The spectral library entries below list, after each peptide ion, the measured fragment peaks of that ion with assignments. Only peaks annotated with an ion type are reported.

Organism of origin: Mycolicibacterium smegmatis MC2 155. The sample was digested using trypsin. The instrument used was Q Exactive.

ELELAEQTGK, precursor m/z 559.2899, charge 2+
84.045;0.242 "immonium E-H2O"
84.081;0.187 "immonium K-NH3"
86.097;1.000 "immonium L/I"
101.071;0.078 "immonium Q"
102.055;0.366 "a1+"
129.102;0.201 "y1-H2O+"
130.086;0.058 "y1-NH3+"
147.113;0.113 "y1+"
157.133;0.096 "internal-LA-CO"
185.128;0.062 "internal-LA"
201.087;0.073 "internal-AE"
204.133;0.122 "y2+"
215.139;0.542 "a2+"
225.123;0.175 "b2-H2O+"
243.134;0.428 "b2+"
258.109;0.060 "internal-EQ"
305.182;0.188 "y3+"
354.165;0.093 "b3-H2O+"
415.229;0.053 "y4-H2O+"
416.216;0.105 "y4-NH3+"
433.239;0.061 "y4+"
544.269;0.051 "y5-H2O+"
562.283;0.111 "y5+"
633.319;0.260 "y6+"
746.402;0.121 "y7+"
875.449;0.064 "y8+"
Match confidence: secure